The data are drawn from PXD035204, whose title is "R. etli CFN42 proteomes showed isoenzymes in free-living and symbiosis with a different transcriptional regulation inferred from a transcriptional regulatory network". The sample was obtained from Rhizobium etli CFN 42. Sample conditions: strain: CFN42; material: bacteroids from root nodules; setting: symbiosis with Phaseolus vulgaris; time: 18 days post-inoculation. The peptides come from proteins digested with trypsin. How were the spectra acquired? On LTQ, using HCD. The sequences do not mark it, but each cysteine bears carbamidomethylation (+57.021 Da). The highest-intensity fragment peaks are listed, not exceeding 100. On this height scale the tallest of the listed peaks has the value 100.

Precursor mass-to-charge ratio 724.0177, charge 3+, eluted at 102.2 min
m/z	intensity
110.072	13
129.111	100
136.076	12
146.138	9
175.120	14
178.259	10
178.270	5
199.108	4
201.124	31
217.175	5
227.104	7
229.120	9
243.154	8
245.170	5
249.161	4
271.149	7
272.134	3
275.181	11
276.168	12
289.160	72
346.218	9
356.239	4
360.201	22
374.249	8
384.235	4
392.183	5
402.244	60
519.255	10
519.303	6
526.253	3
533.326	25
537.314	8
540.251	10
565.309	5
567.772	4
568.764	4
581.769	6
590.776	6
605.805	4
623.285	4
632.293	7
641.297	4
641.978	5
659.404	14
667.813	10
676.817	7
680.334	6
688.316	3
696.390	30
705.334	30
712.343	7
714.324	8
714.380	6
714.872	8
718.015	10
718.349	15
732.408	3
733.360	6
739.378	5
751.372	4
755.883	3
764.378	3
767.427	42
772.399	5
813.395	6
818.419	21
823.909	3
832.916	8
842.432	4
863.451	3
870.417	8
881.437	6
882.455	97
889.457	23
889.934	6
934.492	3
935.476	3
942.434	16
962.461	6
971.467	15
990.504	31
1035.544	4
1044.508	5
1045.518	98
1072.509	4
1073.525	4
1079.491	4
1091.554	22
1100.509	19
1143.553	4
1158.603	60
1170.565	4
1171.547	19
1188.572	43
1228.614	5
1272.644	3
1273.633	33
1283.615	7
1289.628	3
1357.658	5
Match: DIYNHAVEHTTAIWNETR
Probability: 0.99
PTMs: none | Error: +3.4 ppm | Intensity explained: 29% | Protein match: Probable phosphinothricin acetyltransferase (Antibiotic resistance) protein (RHE_CH01235, Q2KAU6) | Position in protein: 20-37 | Organism: Rhizobium etli | Order taken from the database: D1-I2, N15-E16
Fragment ions:
201.124,a(2)
990.504,y(8)
705.334,y(5)
889.457,y(7)
1091.554,y(9)
818.419,y(6)
942.434,b(8)
971.467,y(16)(2+)
718.349,p-NH3(3+)
175.120,y(1)
110.072,Imm-H
136.076,Imm-Y
276.168,y(2)
519.255,y(4)
540.251,b(9)(2+)
667.813,b(12)-H2O(2+)
718.015,p-H2O(3+)
229.120,b(2)
832.916,y(14)(2+)
714.324,b(6)
676.817,b(12)(2+)
632.293,b(11)-H2O(2+)
590.776,b(10)(2+)
962.461,y(16)-H2O(2+)
889.934,y(15)(2+)
581.769,b(10)-H2O(2+)
813.395,b(7)
733.360,b(13)(2+)
392.183,b(3)
1357.658,y(11)
1228.614,y(10)
641.297,b(11)(2+)
605.805,y(10)-H2O(2+)
1079.491,b(9)
823.909,y(14)-H2O(2+)
764.378,y(13)(2+)